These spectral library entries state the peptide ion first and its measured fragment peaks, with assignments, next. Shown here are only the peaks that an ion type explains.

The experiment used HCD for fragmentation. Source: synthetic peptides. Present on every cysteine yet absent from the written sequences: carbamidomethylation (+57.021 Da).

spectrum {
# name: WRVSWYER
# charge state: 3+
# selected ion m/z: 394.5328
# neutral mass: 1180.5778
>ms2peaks
- 467.22; 100 <y3>
- 159.09; 69 <W immonium>
- 175.12; 49 <y1>
- 304.16; 46 <y2>
- 136.08; 41 <Y immonium>
- 529.29; 33 <b4>
- 498.26; 28 <y7++>
- 343.19; 22 <b2>
- 326.16; 22 <b2-NH3>
- 501.29; 18 <a4>
- 653.30; 16 <y4>
- 687.37; 14 <a5>
- 511.28; 10 <b4-H2O>
- 286.15; 9 <y2-H2O>
- 489.74; 9 <y7-NH3++>
- 715.37; 8 <b5>
- 287.13; 8 <y2-NH3>
- 265.12; 7 <internal YE-CO>
- 740.34; 7 <y5>
- 512.27; 7 <b4-NH3>
- 450.20; 7 <y3-NH3>
- 293.11; 6 <internal YE>
- 414.26; 6 <a3>
- 158.09; 6 <y1-NH3>
- 442.26; 6 <b3>
- 318.64; 4 <y4-NH3++>
- 112.09; 4 <R-NH3 immonium>
- 349.67; 4 <b5-NH3++>
- 489.25; 4 <y7-H2O++>
- 839.41; 3 <y6>
- 163.58; 3 <b2-NH3++>
- 234.12; 3 <y3++>
- 246.12; 3 <internal SW-CO>
- 274.12; 3 <internal SW>
- 425.23; 3 <b3-NH3>
- 157.11; 3 <y1-H2O>
- 821.39; 2 <y6-H2O>
}
P(correct): 0.99